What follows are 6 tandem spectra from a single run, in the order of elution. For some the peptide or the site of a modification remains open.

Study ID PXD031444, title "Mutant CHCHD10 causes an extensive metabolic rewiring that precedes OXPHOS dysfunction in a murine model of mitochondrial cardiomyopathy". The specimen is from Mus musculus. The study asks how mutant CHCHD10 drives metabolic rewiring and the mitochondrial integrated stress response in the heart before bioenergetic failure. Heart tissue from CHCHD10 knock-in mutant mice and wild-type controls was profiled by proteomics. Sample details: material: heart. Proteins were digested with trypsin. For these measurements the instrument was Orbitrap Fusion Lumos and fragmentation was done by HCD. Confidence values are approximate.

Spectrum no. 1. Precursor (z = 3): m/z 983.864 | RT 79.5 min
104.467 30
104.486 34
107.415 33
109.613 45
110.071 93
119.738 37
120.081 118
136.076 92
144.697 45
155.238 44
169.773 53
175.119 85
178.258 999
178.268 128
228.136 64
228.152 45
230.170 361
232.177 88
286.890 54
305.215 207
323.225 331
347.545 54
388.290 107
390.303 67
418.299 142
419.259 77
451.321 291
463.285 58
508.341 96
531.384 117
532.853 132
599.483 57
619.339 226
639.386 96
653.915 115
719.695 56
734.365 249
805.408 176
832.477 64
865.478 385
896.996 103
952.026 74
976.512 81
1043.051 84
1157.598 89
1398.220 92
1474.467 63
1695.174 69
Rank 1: (tmtpro)-NAEN(deam)AIEALK(tmtpro)EYEPEMGK(tmtpro) [99%]
Calculated mass: 2948.5623 Da
Peak assignments:
mz,ion
451.321,y(1)
508.341,y(2)
639.386,y(3)
865.478,y(5)
1157.598,y(7)
952.026,y(11)(2+)
419.259,b(1)
619.339,b(3)
734.365,b(4)
805.408,b(5)
832.477,b(10)(2+)
896.996,b(11)(2+)
1043.051,b(13)(2+)
976.512,y(6)-18
136.076,Y immonium
305.215,cleaved tag

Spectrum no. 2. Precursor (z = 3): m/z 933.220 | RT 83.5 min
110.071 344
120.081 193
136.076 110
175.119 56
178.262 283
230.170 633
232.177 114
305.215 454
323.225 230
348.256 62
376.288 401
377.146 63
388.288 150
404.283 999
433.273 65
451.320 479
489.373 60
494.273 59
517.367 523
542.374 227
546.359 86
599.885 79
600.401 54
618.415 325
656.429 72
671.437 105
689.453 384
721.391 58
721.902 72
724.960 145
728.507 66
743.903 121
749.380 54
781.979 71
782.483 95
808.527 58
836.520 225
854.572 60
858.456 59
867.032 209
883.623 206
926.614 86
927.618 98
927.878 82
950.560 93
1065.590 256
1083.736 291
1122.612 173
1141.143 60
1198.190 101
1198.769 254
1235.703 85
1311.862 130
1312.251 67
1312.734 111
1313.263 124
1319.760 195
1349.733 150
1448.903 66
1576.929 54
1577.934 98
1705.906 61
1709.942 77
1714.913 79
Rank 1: (tmtpro)-K(tmtpro)SLETC(cam)HVESIK(tmtpro)K(tmtpro) + a sodium ion in place of a proton (+21.982 Da) (site open) [40%]
Peak assignments:
mz,ion
451.320,y(1)
883.623,y(2)
1083.736,y(4)
542.374,y(4)(2+)
1311.862,y(6)
656.429,y(6)(2+)
1448.903,y(7)
724.960,y(7)(2+)
1349.733,b(6)
743.903,b(7)(2+)
1714.913,b(9)
110.071,H immonium
305.215,cleaved tag

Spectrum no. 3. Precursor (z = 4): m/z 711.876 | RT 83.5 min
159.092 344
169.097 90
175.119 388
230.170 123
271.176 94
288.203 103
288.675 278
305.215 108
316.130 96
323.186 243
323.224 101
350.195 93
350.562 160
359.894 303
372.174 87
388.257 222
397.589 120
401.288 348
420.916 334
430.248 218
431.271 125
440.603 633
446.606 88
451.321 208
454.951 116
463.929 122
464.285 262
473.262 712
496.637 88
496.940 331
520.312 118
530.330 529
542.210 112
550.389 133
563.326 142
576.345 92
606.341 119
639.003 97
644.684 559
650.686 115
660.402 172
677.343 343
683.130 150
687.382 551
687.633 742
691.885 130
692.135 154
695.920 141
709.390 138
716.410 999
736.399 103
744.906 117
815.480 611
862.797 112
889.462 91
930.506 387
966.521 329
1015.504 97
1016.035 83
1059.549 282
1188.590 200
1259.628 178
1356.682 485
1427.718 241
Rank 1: (tmtpro)-RDS(ph)K(tmtpro)LEAPAEEDVWEILR [99%]
Calculated mass: 2843.4716 Da
Peak assignments:
mz,ion
175.119,y(1)
288.203,y(2)
401.288,y(3)
530.330,y(4)
716.410,y(5)
815.480,y(6)
930.506,y(7)
1059.549,y(8)
1188.590,y(9)
1259.628,y(10)
1356.682,y(11)
1427.718,y(12)
576.345,b(2)
288.675,b(2)(2+)
372.174,b(3)(2+)
430.248,b(5)(3+)
709.390,b(6)(2+)
473.262,b(6)(3+)
744.906,b(7)(2+)
496.940,b(7)(3+)
639.003,b(11)(3+)
1015.504,b(12)(2+)
677.343,b(12)(3+)
271.176,y(2)-17
350.195,y(5)-17(2+)
323.186,b(3)-98(2+)
660.402,b(6)-98(2+)
695.920,b(7)-98(2+)
736.399,b(7)-17(2+)
966.521,b(12)-98(2+)
687.382,precursor-98(4+)
169.097,internal AP
316.130,internal WE
542.210,internal PAEED
159.092,W immonium
305.215,cleaved tag
687.633,precursor-98(4+) isotope

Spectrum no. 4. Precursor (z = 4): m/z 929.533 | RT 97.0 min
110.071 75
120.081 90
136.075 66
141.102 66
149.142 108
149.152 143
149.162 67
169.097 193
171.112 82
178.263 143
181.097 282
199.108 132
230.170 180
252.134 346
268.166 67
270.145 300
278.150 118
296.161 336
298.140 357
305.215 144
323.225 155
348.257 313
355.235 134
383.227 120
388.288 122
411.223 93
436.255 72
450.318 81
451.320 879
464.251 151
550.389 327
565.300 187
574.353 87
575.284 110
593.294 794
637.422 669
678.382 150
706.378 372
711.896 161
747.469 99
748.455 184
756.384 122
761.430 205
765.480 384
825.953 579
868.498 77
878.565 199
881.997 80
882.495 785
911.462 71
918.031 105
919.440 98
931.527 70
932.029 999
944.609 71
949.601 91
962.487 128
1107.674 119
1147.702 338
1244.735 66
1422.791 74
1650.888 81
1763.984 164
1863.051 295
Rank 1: LATFWHYAK(tmtpro)VELVPPTPAEIPTAIQSVK(tmtpro) [99%]
Calculated mass: 3714.1046 Da
Peak assignments:
mz,ion
451.320,y(1)
550.389,y(2)
637.422,y(3)
765.480,y(4)
878.565,y(5)
949.601,y(6)
1147.702,y(8)
574.353,y(8)(2+)
756.384,b(6)
919.440,b(7)
1422.791,b(9)
711.896,b(9)(2+)
761.430,b(10)(2+)
1650.888,b(11)
825.953,b(11)(2+)
1763.984,b(12)
882.495,b(12)(2+)
1863.051,b(13)
932.029,b(13)(2+)
747.469,y(4)-18
748.455,y(4)-17
918.031,y(15)-18(2+)
268.166,b(3)-18
141.102,internal PA-28
169.097,internal PA
171.112,internal PT-28
181.097,internal PT-18
199.108,internal PT
252.134,internal TPA-18
270.145,internal TPA
278.150,internal PPT-18
296.161,internal PPT
298.140,internal PAE
383.227,internal IPTA
411.223,internal PAEI
464.251,internal PPTPA
593.294,internal PPTPAE
110.071,H immonium
120.081,F immonium
136.075,Y immonium
305.215,cleaved tag

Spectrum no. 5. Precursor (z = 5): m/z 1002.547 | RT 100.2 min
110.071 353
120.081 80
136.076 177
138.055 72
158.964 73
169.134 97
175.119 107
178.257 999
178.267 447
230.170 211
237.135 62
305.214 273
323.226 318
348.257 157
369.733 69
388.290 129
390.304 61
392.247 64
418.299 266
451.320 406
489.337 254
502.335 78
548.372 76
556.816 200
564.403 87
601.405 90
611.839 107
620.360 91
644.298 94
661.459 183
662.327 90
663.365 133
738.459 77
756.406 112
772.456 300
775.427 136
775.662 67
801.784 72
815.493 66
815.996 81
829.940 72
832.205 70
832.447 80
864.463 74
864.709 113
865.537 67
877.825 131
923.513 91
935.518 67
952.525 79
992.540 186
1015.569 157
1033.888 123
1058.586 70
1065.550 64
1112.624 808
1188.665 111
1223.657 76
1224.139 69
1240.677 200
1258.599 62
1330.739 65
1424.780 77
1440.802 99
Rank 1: (tmtpro)-IAPADYGPVHWFLDK(tmtpro)TPLHSNELNEITVQPGGYHVLTLR as its M+2 isotope [85%]
Calculated mass: 5005.6740 Da
Peak assignments:
mz,ion
175.119,y(1)
502.335,y(4)
601.405,y(5)
738.459,y(6)
369.733,y(6)(2+)
1015.569,y(9)
1112.624,y(10)
556.816,y(10)(2+)
1240.677,y(11)
1440.802,y(13)
418.299,b(1)
489.337,b(2)
772.456,b(5)
935.518,b(6)
992.540,b(7)
1188.665,b(9)
663.365,b(10)(2+)
756.406,b(11)(2+)
829.940,b(12)(2+)
1223.657,y(11)-17
611.839,y(11)-18(2+)
390.304,a(1)
237.135,internal VH
110.071,H immonium
120.081,F immonium
136.076,Y immonium
305.214,cleaved tag

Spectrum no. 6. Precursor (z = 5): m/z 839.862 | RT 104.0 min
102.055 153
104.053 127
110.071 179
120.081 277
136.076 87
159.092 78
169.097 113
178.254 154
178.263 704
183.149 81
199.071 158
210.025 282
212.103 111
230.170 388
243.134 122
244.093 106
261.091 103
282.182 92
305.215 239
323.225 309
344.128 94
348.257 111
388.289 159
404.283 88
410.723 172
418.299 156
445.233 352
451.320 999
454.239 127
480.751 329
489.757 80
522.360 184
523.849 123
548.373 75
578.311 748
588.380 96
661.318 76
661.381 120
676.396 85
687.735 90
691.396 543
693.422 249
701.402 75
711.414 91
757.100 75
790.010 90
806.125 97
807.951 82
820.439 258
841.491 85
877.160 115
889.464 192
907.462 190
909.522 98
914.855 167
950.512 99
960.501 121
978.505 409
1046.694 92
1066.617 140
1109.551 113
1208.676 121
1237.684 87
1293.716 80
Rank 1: (tmtpro)-GSELESAMETLINVFHAHSGK(tmtpro)EGDK(tmtpro)YK(tmtpro) as its M+1 isotope [95%]
Calculated mass: 4193.2573 Da
Peak assignments:
mz,ion
451.320,y(1)
1046.694,y(3)
523.849,y(3)(2+)
687.735,y(10)(3+)
1066.617,y(11)(2+)
711.414,y(11)(3+)
757.100,y(12)(3+)
1208.676,y(13)(2+)
806.125,y(13)(3+)
877.160,y(15)(3+)
914.855,y(16)(3+)
578.311,b(3)
691.396,b(4)
820.439,b(5)
907.462,b(6)
978.505,b(7)
1109.551,b(8)
889.464,b(6)-18
960.501,b(7)-18
950.512,a(7)
243.134,internal EL
261.091,internal ME
676.396,internal GK(tmtpro)EG
102.055,E immonium
104.053,M immonium
110.071,H immonium
120.081,F immonium
136.076,Y immonium
305.215,cleaved tag